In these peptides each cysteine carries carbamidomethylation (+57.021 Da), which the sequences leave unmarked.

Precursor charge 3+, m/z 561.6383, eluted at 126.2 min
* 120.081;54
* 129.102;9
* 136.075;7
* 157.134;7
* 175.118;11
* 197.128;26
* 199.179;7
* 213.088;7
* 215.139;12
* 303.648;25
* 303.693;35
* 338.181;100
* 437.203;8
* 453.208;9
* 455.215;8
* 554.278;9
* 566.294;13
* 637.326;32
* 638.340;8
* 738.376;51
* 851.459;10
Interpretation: EIETVFLLTALDYR, very strong
Chemical formula: C78H123N17O24; Intensity explained: 71%; Bond coverage: 7 of 13; Protein's organism: Streptococcus mutans; Neutral mass: 1681.893 Da; Residues the ladder does not order: E1-L7
Annotation: 120.081 Imm-F, 136.075 Imm-Y, 175.118 y1, 215.139 a2, 338.181 y2, 453.208 y3, 455.215 b4-H2O, 554.278 b5-H2O, 566.294 y4, 637.326 y5, 738.376 y6, 851.459 y7

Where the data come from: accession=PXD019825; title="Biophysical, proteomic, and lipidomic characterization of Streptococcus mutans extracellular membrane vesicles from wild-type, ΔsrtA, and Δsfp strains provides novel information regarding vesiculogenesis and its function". Organism(s): Streptococcus mutans serotype C. Conditions of this sample: material: cytoplasmic membrane; medium: Terleckyj defined medium; genotype: wild type. Peptides were produced with trypsin as the protease. Source instrument: Q Exactive HF.